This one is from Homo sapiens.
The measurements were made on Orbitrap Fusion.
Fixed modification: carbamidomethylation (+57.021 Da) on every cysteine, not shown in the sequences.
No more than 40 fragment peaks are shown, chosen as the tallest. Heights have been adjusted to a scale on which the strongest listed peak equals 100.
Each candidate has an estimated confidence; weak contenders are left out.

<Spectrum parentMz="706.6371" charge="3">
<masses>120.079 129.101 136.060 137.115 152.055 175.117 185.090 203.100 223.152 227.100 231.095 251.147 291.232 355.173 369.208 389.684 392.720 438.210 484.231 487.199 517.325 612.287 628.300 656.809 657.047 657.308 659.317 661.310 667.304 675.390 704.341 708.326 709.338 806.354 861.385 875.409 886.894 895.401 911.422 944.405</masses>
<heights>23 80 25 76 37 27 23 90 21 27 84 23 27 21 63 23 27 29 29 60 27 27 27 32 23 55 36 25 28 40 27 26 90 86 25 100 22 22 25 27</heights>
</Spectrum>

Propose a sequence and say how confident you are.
{"TEMDK[+8.0142]SPFNSPS[+79.9663]PQDSPR[+10.0083]": "98%"}

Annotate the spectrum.
120.079: immonium F | 185.090: int. SP | 203.100: a2+ | 231.095: b2+ | 355.173: y6++ | 369.208: y3+ | 389.684: y7-H3PO4++ | 438.210: y8-H3PO4++ | 484.231: y4+ | 487.199: y8++ | 612.287: y5+ | 709.338: y6+ | 875.409: y8-H3PO4+ | 895.401: y16-H3PO4++ | 944.405: b8+

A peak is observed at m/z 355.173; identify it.
At m/z 355.173 the ion is y6++, which denotes the last 6 residues (PQDSPR), charge 2+.

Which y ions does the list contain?
y3, y4, y5, y6 and y8.

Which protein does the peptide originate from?
Nuclear factor 1 C-type (NFIC, P08651), residues 328 to 345.